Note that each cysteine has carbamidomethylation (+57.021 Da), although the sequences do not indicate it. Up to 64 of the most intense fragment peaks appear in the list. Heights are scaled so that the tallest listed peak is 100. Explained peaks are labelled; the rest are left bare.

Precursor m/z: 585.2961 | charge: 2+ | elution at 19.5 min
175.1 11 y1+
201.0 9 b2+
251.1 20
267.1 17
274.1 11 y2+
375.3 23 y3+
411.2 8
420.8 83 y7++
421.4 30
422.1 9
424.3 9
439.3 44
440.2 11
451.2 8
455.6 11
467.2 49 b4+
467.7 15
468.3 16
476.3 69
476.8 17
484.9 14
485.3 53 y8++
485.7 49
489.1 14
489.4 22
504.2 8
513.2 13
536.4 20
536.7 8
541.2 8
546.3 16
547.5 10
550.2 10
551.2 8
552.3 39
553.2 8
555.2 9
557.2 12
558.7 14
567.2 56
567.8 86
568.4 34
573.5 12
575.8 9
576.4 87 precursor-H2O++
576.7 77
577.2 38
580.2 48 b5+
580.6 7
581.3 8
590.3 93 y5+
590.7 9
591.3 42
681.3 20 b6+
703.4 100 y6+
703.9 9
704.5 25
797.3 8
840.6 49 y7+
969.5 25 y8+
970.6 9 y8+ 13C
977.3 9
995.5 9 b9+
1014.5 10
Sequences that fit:
1. AEEHLTNTVR (prob. 99%)
Modifications: none | Elemental formula: C48H80N16O18 | Monoisotopic mass: 1168.5836 Da | Error: -5.1 ppm | Matched intensity: 40% | Protein: glutamate--tRNA ligase (AB1Y20_009695, A0AB34K5V5) | Protein positions: 265-274 | Organism: Prymnesium parvum | Measured neutral mass: 1168.578 Da | Order taken from the database: A1-E2

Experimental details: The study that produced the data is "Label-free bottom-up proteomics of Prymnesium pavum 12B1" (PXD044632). The sample analysed here came from Prymnesium parvum. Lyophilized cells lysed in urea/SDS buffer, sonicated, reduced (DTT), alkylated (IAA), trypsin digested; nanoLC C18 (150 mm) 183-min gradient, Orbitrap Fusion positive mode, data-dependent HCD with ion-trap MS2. Conditions of this sample: strain: 12B1; material: lyophilized cell pellet; extract: tryptic peptides (urea/SDS lysate). The protein sample was treated with trypsin for digestion. For these measurements the instrument was Orbitrap Fusion and fragmentation was done by CID. MS2 resolution: low (0.5 m/z tolerance).